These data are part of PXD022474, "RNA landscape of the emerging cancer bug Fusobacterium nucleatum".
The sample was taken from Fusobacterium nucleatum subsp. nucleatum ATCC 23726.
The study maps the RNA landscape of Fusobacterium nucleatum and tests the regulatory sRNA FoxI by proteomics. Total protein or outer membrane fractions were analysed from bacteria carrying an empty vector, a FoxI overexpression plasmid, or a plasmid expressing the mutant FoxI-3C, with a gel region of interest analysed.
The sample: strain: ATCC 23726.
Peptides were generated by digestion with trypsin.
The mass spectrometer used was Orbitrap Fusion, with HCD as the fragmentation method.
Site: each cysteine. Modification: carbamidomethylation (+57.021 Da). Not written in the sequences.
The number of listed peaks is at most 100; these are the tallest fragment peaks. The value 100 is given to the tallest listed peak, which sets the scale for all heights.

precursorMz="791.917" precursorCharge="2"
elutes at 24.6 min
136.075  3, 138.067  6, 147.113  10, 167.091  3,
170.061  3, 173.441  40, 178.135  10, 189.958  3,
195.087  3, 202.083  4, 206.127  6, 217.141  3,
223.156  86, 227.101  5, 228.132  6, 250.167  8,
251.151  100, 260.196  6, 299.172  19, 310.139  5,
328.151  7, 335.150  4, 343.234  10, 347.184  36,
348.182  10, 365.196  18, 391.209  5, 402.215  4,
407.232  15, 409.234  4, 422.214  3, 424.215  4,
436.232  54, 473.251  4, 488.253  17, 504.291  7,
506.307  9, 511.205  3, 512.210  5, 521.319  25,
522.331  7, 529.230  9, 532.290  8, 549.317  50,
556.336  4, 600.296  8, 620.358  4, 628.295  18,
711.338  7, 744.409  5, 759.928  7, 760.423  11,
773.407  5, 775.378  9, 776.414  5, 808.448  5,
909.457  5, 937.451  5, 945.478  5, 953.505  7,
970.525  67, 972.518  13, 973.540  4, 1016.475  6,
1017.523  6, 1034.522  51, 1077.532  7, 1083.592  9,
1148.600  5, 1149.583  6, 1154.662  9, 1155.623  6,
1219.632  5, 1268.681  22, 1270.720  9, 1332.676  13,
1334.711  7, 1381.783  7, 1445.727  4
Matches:
#1 HLNALPETSNVM(+15.99)LK (99%)
Modified residues: oxidation on M12
Molecular formula: C68H115N19O22S
Monoisotopic mass: 1581.8185 Da
Explained intensity: 66%
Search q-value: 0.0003
Source protein: Fructose-bisphosphate aldolase class 1 (fda, Q8RGH3)
Location: 200-213
Neutral mass: 1581.819 Da
Residues whose order the peaks leave open: H1-L2, P6-N10
Annotated peaks:
- 147.113: y1 +K
- 260.196: y2 +L
- 407.232: y3 +M(+15.99)
- 506.307: y4 +V
- 1034.522: y9
- 1332.676: y12 +NAL
- 251.151: b2 +HL
- 365.196: b3 +N
- 436.232: b4 +A
- 549.317: b5 +L
- 1077.532: b10
- 343.234: y3-64
- 970.525: y9-64
- 1268.681: y12-64
- 347.184: b3-18
- 532.290: b5-17
- 945.478: b9-18
- 473.251: b9-18^2
- 223.156: a2
- 521.319: a5
- 202.083: internal-SN
- 227.101: internal-PE
- 228.132: internal-LN
- 299.172: internal-LNA
- 310.139: internal-PET-18
- 328.151: internal-PET
- 529.230: internal-PETSN
- 628.295: internal-PETSNV